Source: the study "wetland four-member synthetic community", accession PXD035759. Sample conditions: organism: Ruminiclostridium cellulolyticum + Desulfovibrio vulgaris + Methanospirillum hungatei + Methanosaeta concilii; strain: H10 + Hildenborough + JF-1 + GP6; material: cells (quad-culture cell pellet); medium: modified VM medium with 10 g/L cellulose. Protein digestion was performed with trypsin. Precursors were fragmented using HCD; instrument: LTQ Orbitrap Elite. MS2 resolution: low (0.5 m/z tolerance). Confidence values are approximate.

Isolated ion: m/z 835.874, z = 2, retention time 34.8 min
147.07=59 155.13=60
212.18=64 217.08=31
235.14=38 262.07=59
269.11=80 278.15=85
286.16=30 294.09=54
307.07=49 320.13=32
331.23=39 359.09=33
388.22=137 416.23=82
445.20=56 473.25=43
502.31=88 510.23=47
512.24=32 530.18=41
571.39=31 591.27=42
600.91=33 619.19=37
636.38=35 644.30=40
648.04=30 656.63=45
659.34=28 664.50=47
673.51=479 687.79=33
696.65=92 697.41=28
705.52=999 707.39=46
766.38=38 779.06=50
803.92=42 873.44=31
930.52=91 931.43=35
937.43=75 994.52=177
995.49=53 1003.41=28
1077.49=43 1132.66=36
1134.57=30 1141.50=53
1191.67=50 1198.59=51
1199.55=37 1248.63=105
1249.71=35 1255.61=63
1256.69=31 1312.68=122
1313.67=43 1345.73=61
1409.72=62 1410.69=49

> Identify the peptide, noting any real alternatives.
GGFPGGGFGGNM[Oxidation]NNLMK 95%; else GGFPGGGFGGNMNNLM[Oxidation]K 5%

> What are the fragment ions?
147.07: y1
262.07: b3
278.15: y2
331.23: a4
359.09: b4
388.22: a5
416.23: b5
445.20: a6
473.25: b6
502.31: a7
512.24: b7-H2O
530.18: b7
571.39: y10 2+
659.34: b8-H2O
705.52: y14 2+
766.38: y6
779.06: y15 2+
937.43: y8
994.52: y9
995.49: y9 M+1
1141.50: y10
1198.59: y11
1199.55: y11 M+1
1255.61: y12
1256.69: y12 M+1
1312.68: y13
1313.67: y13 M+1
1409.72: y14
1410.69: y14 M+1

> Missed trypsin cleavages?
The peptide contains none.

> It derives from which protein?
Nucleoid-associated protein Ccel_0243 (Ccel_0243, B8I550, Ruminiclostridium cellulolyticum), residues 4 to 20.

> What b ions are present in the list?
b3, b4, b5, b6 and b7.

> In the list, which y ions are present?
y1, y2, y6, y8, y9, y10, y11, y12, y13, y14 and y15.